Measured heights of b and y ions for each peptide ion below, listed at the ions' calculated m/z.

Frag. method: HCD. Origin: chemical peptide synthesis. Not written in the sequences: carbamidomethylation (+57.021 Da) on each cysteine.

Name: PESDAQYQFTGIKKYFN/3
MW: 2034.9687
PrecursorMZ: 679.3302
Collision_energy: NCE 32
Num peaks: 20
133.061 999 y(1)
227.103 959 b(2)
280.129 320 y(2)
314.135 300 b(3)
429.162 210 b(4)
435.248 130 y(7)^2+
443.193 80 y(3)
485.771 220 y(8)^2+
500.199 270 b(5)
559.306 290 y(9)^2+
571.287 390 y(4)
623.335 240 y(10)^2+
699.382 440 y(5)
704.867 460 y(11)^2+
791.321 260 b(7)
812.466 120 y(6)
869.488 559 y(7)
970.536 539 y(8)
1117.604 490 y(9)
1245.663 140 y(10)

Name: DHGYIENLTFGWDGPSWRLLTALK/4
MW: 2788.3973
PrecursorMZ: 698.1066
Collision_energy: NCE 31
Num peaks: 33
147.113 200 y(1)
253.093 250 b(2)
260.197 120 y(2)
310.115 90 b(3)
331.234 70 y(3)
358.156 40 b(6)^2+
415.177 60 b(7)^2+
432.282 100 y(4)
471.719 50 b(8)^2+
473.178 200 b(4)
522.243 100 b(9)^2+
545.366 20 y(5)
586.262 270 b(5)
592.861 60 y(10)^2+
621.372 619 y(11)^2+
678.885 320 y(12)^2+
692.374 20 y(18)^3+
715.305 290 b(6)
717.328 50 b(12)^2+
735.388 40 y(19)^3+
771.925 220 y(13)^2+
800.436 999 y(14)^2+
814.551 20 y(7)
829.348 719 b(7)
873.970 689 y(15)^2+
924.494 360 y(16)^2+
942.432 230 b(8)
1038.057 20 y(18)^2+
1043.479 90 b(9)
1184.715 30 y(10)
1241.736 100 y(11)
1247.569 30 b(11)
1356.763 40 y(12)

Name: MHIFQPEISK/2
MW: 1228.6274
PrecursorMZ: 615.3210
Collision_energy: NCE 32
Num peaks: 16
147.113 60 y(1)
234.145 170 y(2)
269.107 999 b(2)
347.229 90 y(3)
382.191 370 b(3)
476.271 10 y(4)
529.259 40 b(4)
549.801 240 y(9)^2+
573.324 460 y(5)
657.318 130 b(5)
701.383 30 y(6)
848.451 340 y(7)
883.413 50 b(7)
961.535 380 y(8)
996.497 20 b(8)
1098.594 30 y(9)

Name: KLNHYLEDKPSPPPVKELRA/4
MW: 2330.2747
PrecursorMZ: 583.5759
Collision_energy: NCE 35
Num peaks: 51
242.186 32 b(2)
246.156 21 y(2)
247.148 21 b(4)^2+
308.692 64 y(5)^2+
328.679 64 b(5)^2+
356.229 32 b(3)
359.240 225 y(3)
385.221 86 b(6)^2+
397.568 97 y(11)^3+
406.753 129 y(7)^2+
413.556 21 b(10)^3+
442.566 11 b(11)^3+
449.743 54 b(7)^2+
455.279 462 y(8)^2+
474.917 183 b(12)^3+
478.609 21 y(13)^3+
488.283 268 y(4)
493.288 193 b(4)
503.806 999 y(9)^2+
507.256 247 b(8)^2+
539.619 32 b(14)^3+
547.322 129 y(10)^2+
559.317 21 y(15)^3+
571.304 86 b(9)^2+
595.848 301 y(11)^2+
613.672 11 y(16)^3+
616.378 355 y(5)
619.830 54 b(10)^2+
656.352 97 b(5)
659.358 43 y(17)^3+
659.896 54 y(12)^2+
663.346 43 b(11)^2+
697.372 75 y(18)^3+
711.872 43 b(12)^2+
715.446 118 y(6)
717.409 32 y(13)^2+
735.067 43 y(19)^3+
760.399 21 b(13)^2+
769.436 64 b(6)
781.930 43 y(14)^2+
812.499 355 y(7)
838.473 43 y(15)^2+
858.459 21 b(15)^2+
898.478 64 b(7)
909.552 193 y(8)
920.004 21 y(16)^2+
1006.604 75 y(9)
1013.505 97 b(8)
1093.636 32 y(10)
1141.600 11 b(9)
1190.689 32 y(11)

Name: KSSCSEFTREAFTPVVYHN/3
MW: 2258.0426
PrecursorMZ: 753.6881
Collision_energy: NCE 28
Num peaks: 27
133.061 180 y(1)
216.134 110 b(2)
270.120 999 y(2)
303.166 30 b(3)
364.690 70 y(6)^2+
433.183 460 y(3)
532.251 130 y(4)
542.248 30 b(9)^2+
606.769 50 b(10)^2+
642.288 90 b(11)^2+
679.272 30 b(6)
715.822 110 b(12)^2+
717.362 50 y(12)^2+
728.373 280 y(6)
766.346 509 b(13)^2+
790.896 90 y(13)^2+
814.872 120 b(14)^2+
829.420 80 y(7)
855.418 110 y(14)^2+
864.406 859 b(15)^2+
898.934 140 y(15)^2+
913.941 869 b(16)^2+
976.489 40 y(8)
978.949 90 y(16)^2+
995.472 490 b(17)^2+
1022.465 270 y(17)^2+
1065.981 500 y(18)^2+

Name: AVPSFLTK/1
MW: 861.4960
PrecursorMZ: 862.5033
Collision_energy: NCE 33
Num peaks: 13
147.113 60 y(1)
171.113 20 b(2)
248.160 120 y(2)
268.166 20 b(3)
355.198 20 b(4)
361.245 170 y(3)
502.266 60 b(5)
508.313 120 y(4)
595.345 50 y(5)
615.350 70 b(6)
692.398 999 y(6)
716.398 30 b(7)
791.466 30 y(7)

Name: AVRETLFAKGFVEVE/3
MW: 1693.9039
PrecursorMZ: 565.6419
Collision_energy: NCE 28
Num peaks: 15
148.060 999 y(1)
171.113 50 b(2)
247.129 300 y(2)
327.214 20 b(3)
508.798 30 b(9)^2+
537.309 60 b(10)^2+
557.304 90 b(5)
610.843 120 b(11)^2+
660.377 240 b(12)^2+
670.388 160 b(6)
724.898 589 b(13)^2+
774.433 250 b(14)^2+
817.457 190 b(7)
888.494 280 b(8)
1016.589 60 b(9)